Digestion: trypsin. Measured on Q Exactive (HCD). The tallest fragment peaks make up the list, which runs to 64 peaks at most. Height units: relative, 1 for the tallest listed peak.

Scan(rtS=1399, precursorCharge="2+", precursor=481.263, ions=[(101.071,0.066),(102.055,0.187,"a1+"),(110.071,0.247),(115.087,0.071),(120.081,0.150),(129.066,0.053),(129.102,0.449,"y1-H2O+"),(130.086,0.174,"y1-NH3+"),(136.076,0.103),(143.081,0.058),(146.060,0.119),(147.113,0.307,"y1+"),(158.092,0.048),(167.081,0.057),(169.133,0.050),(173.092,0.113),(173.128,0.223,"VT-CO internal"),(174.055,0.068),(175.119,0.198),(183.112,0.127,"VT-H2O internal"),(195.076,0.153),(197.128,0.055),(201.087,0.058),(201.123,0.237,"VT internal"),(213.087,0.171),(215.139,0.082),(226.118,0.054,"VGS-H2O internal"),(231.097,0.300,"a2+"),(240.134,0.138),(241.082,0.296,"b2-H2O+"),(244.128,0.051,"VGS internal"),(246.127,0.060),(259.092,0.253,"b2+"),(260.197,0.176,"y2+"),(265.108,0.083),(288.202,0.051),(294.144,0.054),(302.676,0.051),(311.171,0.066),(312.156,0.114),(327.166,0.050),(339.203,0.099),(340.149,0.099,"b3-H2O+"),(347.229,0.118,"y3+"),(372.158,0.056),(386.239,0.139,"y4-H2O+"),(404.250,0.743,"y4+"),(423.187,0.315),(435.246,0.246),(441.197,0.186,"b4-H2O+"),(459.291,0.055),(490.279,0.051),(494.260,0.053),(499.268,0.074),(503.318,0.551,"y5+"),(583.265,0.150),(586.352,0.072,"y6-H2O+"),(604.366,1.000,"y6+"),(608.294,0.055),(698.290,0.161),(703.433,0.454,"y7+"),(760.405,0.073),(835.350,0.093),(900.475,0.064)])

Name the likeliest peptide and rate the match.
* EEVTVGSLK - 0.99

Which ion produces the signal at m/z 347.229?
The identity of the m/z 347.229 peak is y3+: the last 3 residues (SLK), charge 1+.

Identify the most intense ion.
Ion: y6+. m/z: 604.366. Corresponds to the last 6 residues (TVGSLK), charge 1+.

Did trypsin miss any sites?
Count: 0.

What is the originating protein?
Stimulator of interferon genes protein (STING1, Q86WV6), residues 339 to 347.